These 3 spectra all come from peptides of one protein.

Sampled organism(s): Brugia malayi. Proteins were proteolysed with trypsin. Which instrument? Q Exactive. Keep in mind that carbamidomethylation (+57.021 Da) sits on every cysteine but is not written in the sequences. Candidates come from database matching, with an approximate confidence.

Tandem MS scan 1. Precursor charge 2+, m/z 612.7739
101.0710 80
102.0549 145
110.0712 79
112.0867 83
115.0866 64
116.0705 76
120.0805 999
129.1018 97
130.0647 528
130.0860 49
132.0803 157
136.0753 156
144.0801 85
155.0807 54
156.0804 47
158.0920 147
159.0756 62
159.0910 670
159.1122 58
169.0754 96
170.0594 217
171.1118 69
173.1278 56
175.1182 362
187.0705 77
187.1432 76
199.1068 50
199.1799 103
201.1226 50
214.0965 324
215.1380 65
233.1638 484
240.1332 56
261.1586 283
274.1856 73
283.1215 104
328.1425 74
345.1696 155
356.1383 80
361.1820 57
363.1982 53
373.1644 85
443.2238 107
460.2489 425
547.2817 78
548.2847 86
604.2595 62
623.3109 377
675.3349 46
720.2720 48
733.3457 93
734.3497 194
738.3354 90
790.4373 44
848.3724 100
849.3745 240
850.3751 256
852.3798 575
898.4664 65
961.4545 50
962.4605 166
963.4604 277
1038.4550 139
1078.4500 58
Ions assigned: 175.12 [y1 +R] | 363.20 [y3 +TS] | 460.25 [y4 +P] | 623.31 [y5 +Y] | 738.34 [y6 +D] | 852.38 [y7 +N] | 1038.46 [y8 +W] | 373.16 [b2 +WW] | 158.09 [y1-NH3] | 443.22 [y4-NH3] | 345.17 [a2] | 604.26 [precursor-NH3^2+] | 112.09 [Imm-R-NH3] | 136.08 [Imm-Y] | 159.09 [Imm-W]
Call: WWNDYPTSR
Match probability: 0.99
Also possible: -
Looks chimeric with: FLIDGESVGER, charge 2, m/z 611.31; its peaks: 261.16 [b2] | 361.18 [y3] | 547.28 [y5] | 675.33 [b6] | 733.35 [y7] | 848.37 [y8] | 961.45 [y9]

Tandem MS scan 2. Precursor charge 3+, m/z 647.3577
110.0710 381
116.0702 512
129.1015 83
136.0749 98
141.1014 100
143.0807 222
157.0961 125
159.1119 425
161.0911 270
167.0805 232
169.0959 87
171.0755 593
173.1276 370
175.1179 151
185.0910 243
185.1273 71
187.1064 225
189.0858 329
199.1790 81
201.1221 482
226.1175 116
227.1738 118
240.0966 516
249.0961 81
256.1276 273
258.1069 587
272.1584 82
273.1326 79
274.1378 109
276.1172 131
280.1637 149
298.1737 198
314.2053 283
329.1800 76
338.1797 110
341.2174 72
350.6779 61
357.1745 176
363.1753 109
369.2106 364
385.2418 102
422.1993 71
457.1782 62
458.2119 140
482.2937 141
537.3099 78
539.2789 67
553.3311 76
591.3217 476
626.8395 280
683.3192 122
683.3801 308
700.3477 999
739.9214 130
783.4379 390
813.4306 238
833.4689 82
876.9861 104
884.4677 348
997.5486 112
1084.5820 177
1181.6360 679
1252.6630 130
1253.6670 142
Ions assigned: 175.12 [y1 +R] | 338.18 [y2 +Y] | 700.35 [y5 +PQH] | 350.68 [y5^2+] | 813.43 [y6 +L] | 884.47 [y7 +A] | 997.55 [y8 +L] | 1084.58 [y9 +S] | 1181.64 [y10 +P] | 591.32 [y10^2+] | 1252.66 [y11 +A] | 626.84 [y11^2+] | 683.38 [y12^2+ +L] | 739.92 [y13^2+ +L] | 783.44 [y14^2+ +S] | 189.09 [b2 +ST] | 276.12 [b3 +S] | 458.21 [y3-NH3] | 683.32 [y5-NH3] | 171.08 [b2-H2O] | 258.11 [b3-H2O] | 357.17 [b4-H2O] | 161.09 [a2] | 141.10 [int. AP-CO] | 157.10 [int. PS-CO] | 159.11 [int. SV-CO] | 167.08 [int. PS-H2O] | 169.10 [int. AP] | 173.13 [int. SL-CO] | 185.09 [int. PS] | 185.13 [int. LA] | 187.11 [int. SV] | 199.18 [int. LL-CO] | 201.12 [int. SL] | 226.12 [int. PQ] | 227.17 [int. LL] | 256.13 [int. APS] | 272.16 [int. SLA] | 274.14 [int. SVS] | 280.16 [int. PSL-H2O] | 298.17 [int. PSL] | 314.21 [int. SLL] | 363.18 [int. PQH] | 369.21 [int. LAPS] | 385.24 [int. SLLA] | 482.29 [int. PSLAL] | 110.07 [Imm-H] | 136.07 [Imm-Y] | 1253.67 [y11 isotope]
Call: STSVSLLAPSLALPQHYR
Match probability: 0.99
Also possible: -

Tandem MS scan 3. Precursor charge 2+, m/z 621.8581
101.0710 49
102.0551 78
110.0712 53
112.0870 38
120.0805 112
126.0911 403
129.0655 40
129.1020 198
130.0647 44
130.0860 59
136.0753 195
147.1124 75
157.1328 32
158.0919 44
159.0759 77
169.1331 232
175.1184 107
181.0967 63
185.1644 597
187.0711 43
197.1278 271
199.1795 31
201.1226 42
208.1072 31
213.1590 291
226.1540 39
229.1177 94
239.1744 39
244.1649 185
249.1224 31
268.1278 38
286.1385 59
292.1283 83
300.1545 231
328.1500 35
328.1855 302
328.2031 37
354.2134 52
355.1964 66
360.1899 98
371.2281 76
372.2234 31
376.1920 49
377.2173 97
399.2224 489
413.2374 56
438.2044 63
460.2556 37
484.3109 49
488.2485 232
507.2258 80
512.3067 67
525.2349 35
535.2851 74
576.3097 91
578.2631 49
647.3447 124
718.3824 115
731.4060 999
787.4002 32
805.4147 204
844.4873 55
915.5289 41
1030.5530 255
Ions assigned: 147.11 [y1 +K] | 244.16 [y2 +P] | 372.22 [y3 +Q] | 535.29 [y4 +Y] | 731.41 [y6 +PV] | 844.49 [y7 +I] | 915.53 [y8 +A] | 1030.55 [y9 +D] | 213.16 [b2 +VI] | 328.19 [b3 +D] | 399.22 [b4 +A] | 512.31 [b5 +I] | 129.10 [y1-H2O] | 130.09 [y1-NH3] | 226.15 [y2-H2O] | 354.21 [y3-H2O] | 355.20 [y3-NH3] | 185.16 [a2] | 371.23 [a4] | 484.31 [a5] | 159.08 [int. DA-CO] | 169.13 [int. PV-CO] | 187.07 [int. DA] | 197.13 [int. PV] | 201.12 [int. ID-CO] | 229.12 [int. ID] | 292.13 [int. YQ] | 300.15 [int. IDA] | 360.19 [int. PVY] | 413.24 [int. IDAI] | 488.25 [int. PVYQ] | 101.07 [Imm-Q] | 136.08 [Imm-Y]
Call: VIDAIPVYQPK
Match probability: 0.99
Also possible: -

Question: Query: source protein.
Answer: Bm2798 (Bm2798, A0A0J9Y6K8).

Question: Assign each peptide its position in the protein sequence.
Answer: WWNDYPTSR (27-35), STSVSLLAPSLALPQHYR (84-101), VIDAIPVYQPK (106-116).

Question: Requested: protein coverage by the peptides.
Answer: 15% (38 of 258 residues).